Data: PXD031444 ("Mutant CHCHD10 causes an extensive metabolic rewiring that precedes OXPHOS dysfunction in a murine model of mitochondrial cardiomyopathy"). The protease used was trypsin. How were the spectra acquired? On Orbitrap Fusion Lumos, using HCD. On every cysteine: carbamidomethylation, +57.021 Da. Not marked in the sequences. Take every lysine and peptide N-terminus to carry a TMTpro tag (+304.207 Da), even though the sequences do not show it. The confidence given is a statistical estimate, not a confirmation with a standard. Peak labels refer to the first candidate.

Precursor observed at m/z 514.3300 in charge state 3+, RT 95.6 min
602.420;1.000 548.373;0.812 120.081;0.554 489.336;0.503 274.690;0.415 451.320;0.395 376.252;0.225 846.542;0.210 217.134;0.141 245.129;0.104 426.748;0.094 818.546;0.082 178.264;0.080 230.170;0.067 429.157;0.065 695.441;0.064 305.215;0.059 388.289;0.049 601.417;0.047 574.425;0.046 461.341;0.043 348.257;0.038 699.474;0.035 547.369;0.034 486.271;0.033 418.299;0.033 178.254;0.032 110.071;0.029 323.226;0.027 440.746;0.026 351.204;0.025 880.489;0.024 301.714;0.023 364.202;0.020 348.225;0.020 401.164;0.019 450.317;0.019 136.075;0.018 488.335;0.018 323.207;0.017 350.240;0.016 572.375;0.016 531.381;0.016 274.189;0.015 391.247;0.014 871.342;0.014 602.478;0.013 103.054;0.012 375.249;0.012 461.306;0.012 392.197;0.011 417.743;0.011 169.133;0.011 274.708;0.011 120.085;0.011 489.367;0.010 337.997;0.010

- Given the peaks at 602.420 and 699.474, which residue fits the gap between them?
  The distance between the peaks is 97.054, which fits the residue mass of proline (P), 97.053.

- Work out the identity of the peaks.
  {"451.320": "y(1) +K", "548.373": "y(2) +P", "274.690": "y(2) 2+", "695.441": "y(3) +F", "348.225": "y(3) 2+", "376.252": "b(1) +A", "489.336": "b(2) +I", "602.420": "b(3) +L", "699.474": "b(4) +P", "846.542": "b(5) +F", "348.257": "a(1)", "461.341": "a(2)", "574.425": "a(3)", "818.546": "a(5)", "217.134": "internal PF-CO", "245.129": "internal PF", "392.197": "internal PFF", "120.081": "imm(F)", "305.215": "intact tag"}

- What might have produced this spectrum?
  #1 AILPFFPK, probability 99%

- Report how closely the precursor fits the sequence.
  Compared with the calculated m/z (514.3297), the error amounts to +0.5 ppm.

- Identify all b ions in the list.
  b1, b2, b3, b4 and b5.